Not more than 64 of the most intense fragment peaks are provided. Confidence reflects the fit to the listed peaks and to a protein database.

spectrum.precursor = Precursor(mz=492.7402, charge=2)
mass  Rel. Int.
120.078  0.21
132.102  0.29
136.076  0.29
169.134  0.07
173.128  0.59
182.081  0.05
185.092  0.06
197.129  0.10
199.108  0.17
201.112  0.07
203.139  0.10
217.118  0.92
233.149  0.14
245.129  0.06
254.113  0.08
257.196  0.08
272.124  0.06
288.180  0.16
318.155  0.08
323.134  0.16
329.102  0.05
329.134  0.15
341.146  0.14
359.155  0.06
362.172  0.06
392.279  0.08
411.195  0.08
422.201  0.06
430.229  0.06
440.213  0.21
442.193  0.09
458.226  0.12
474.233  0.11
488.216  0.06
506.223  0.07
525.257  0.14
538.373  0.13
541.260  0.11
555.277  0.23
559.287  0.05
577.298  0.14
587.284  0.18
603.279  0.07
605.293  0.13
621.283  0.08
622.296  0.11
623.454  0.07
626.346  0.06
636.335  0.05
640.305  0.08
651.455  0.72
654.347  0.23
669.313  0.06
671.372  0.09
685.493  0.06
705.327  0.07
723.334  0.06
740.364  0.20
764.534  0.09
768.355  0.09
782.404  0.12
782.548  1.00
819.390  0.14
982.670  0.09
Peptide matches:
* FPSSSVYPT 0.95
Calculated monoisotopic mass: 983.4600 Da; Share of listed intensity explained: 30%; Cleavages seen: 4 of 8; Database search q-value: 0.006; Protein's organism: Homo sapiens; Observed mass: 983.466 Da; Residues the ladder does not order: F1-P2, P8-T9
Ions assigned: y_2 (217.118); imm(Y) (136.076); a_7 (740.364); b_6-H2O (587.284); y_2-H2O (199.108); a_6 (577.298); y_8-H2O (819.390); b_6 (605.293); internal PSSSV (458.226); b_7 (768.355); internal PSSSVY (621.283); internal PSS-H2O (254.113); b_5 (506.223); internal PSS (272.124); b_5-H2O (488.216); internal PSSS (359.155); y_3-H2O (362.172); b_2 (245.129)

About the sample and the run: Sample origin: Homo sapiens. Conditions of this sample: strain: C1R.B*35:01; material: B-lymphoblastoid cells; genotype: transfected with HLA-B*35:01; treatment: uninfected; extract: HLA class I peptides immunopurified with W6/32 antibody; fraction: pool 5. No protease digestion was performed before the peptides were measured. Tandem mass spectra were obtained on Q Exactive.